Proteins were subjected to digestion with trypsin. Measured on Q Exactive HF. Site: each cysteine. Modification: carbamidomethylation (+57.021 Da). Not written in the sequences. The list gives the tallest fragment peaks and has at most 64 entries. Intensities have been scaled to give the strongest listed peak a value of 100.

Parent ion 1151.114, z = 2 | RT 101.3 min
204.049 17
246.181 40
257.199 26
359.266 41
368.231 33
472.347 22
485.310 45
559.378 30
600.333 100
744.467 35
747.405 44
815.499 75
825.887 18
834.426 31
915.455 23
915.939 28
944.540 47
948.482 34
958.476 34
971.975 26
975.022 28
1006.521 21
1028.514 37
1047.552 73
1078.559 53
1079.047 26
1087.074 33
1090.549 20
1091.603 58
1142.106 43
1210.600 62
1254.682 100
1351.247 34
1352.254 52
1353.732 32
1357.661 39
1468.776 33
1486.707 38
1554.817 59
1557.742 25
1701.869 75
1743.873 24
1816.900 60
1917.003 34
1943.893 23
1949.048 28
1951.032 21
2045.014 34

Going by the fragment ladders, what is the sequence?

Given a precursor m/z of 1151.114 and a charge of 2+, the neutral mass equals 2300.213 Da.

For the y series, read from the C-terminus and start from water plus a proton (19.018):
y2 246.181: +227.163 = tentatively K + V, order unknown
y3 359.266: +113.085 = L/I
y4 472.347: +113.081 = L/I
y5 559.378: +87.031 = S
y7 744.467: +185.089 = tentatively A + N, or G + Q, order unknown
y8 815.499: +71.032 = A
y9 944.540: +129.041 = E
y10 1091.603: +147.063 = F
y11 1254.682: +163.079 = Y
y12 1353.732: +99.050 = V
y14 1554.817: +201.085 = tentatively N + S, order unknown
y15 1701.869: +147.052 = F
y16 1816.900: +115.031 = D
y18 2045.014: +228.114 = tentatively D + L/I, or E + V, order unknown
MH+ minus the last y ion: 256.21 = a mass that would fit K + K

b ions read from the N-terminal end; the starting point is a proton (1.007):
b2 257.199: +256.192 = a mass that would fit K + K
b4 485.310: +228.111 = tentatively D + L/I, or E + V, or M + P, order unknown
b5 600.333: +115.023 = D
b6 747.405: +147.072 = F
b7 834.426: +87.021 = S
b8 948.482: +114.056 = N
b9 1047.552: +99.070 = V
b10 1210.600: +163.048 = Y
b11 1357.661: +147.061 = F
b12 1486.707: +129.046 = E
b13 1557.742: +71.035 = A

What the steps support is <gap 256.192><gap 228.111>DFSNVYFEA<gap 185.089>SLL<gap 227.163>; they leave the rest open. L stands for leucine or isoleucine, which have the same mass.

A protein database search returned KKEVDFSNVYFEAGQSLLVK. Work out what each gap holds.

256.192: KK, 256.190 by calculation
228.111: EV, 228.111 by calculation
185.089: GQ, 185.080 by calculation
227.163: VK, 227.163 by calculation
Whole peptide: calculated 2300.205 Da, measured 2300.213.

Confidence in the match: 99%
Labelled peaks:
1254.682: y11
600.333: b5
1701.869: y15
815.499: y8
1047.552: b9
1210.600: b10
1816.900: y16
1554.817: y14
1091.603: y10
1078.559: y19-NH3++
944.540: y9
485.310: b4
747.405: b6
1142.106: precursor-H2O++
359.266: y3
246.181: y2
1357.661: b11
1486.707: b12
1028.514: b18++
744.467: y7
948.482: b8
2045.014: y18
958.476: y17++
368.231: b3-H2O
1087.074: y19++
1353.732: y12
834.426: b7
559.378: y5
971.975: b17++
257.199: b2
1557.742: b13
915.455: b16++
472.347: y4